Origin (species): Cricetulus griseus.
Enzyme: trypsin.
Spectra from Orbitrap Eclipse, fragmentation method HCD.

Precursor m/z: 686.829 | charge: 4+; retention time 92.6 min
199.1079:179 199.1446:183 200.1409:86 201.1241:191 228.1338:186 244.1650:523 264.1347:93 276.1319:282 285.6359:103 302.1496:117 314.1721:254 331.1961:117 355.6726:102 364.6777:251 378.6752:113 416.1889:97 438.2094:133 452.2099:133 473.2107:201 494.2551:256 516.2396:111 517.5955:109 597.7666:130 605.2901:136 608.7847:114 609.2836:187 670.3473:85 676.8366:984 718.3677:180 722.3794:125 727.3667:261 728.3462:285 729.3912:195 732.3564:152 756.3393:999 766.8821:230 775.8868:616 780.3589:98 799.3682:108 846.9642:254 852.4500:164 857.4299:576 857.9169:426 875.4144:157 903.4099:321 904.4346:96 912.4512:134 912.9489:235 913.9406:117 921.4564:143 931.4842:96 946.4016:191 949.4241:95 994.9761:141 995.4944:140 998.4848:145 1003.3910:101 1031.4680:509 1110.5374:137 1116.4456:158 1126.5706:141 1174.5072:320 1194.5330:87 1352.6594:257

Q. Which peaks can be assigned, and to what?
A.
m/z 244.1650: y2
m/z 331.1961: y3
m/z 494.2551: y4
m/z 609.2836: y5
m/z 722.3794: y6
m/z 998.4848: y8
m/z 1126.5706: y9
m/z 1352.6594: y11
m/z 676.8366: y11^2
m/z 727.3667: y12^2
m/z 775.8868: y13^2
m/z 517.5955: y13^3
m/z 857.4299: y14^2
m/z 921.4564: y15^2
m/z 994.9761: y16^2
m/z 416.1889: b4
m/z 473.2107: b5
m/z 285.6359: b6^2
m/z 756.3393: b7
m/z 378.6752: b7^2
m/z 903.4099: b8
m/z 452.2099: b8^2
m/z 1031.4680: b9
m/z 516.2396: b9^2
m/z 1194.5330: b10
m/z 597.7666: b10^2
m/z 314.1721: y3-17
m/z 718.3677: y12-18^2
m/z 766.8821: y13-18^2
m/z 912.4512: y15-18^2
m/z 912.9489: y15-17^2
m/z 728.3462: a7
m/z 875.4144: a8
m/z 199.1079: int(PT)
m/z 276.1319: int(FQ)

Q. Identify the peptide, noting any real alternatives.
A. SRGDGPWFQYPTPEKEFIDYSPK
Confidence: 99%
Next best: none found

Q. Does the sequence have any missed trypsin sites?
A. 2 (after R2 and K15).

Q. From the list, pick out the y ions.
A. y2, y3, y4, y5, y6, y8, y9, y11, y12, y13, y14, y15 and y16.